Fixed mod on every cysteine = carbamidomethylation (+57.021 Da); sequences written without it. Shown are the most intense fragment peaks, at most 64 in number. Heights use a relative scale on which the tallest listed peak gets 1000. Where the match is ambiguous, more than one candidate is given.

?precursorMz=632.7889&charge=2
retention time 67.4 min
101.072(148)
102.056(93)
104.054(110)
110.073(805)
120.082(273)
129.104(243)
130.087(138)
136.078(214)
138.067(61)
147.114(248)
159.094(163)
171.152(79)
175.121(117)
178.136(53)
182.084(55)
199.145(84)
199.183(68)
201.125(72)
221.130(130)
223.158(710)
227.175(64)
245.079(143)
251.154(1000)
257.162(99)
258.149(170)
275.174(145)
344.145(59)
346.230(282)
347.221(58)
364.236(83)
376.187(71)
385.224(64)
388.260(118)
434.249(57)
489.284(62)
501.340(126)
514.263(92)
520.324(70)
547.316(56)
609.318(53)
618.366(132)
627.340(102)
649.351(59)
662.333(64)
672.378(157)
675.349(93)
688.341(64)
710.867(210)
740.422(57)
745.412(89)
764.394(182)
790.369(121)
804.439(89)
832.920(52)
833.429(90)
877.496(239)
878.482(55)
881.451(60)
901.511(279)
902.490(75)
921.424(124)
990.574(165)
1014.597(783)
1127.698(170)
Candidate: EDVMDWINDK [high, 90%]
Modified residues: none; Molecular formula: C54H81N13O20S; Calculated monoisotopic mass: 1263.5442 Da; Mass error: +15.1 ppm; Matched intensity: 16%; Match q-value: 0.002; Measured neutral mass: 1263.563 Da; Peptide ends: one end was not made by the enzyme
What each peak is: 147.11 y1, 376.19 y3, 675.35 y5, 790.37 y6, 921.42 y7, 245.08 b2, 344.15 b3, 129.10 y1-H2O, 130.09 y1-NH3, 102.06 a1, 104.05 imm M, 159.09 imm W

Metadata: Derived from Homo sapiens. Sample details: strain: HK-2; material: cells; treatment: sodium oxalate. The peptides result from digestion with trypsin. Acquisition: HCD on Q Exactive.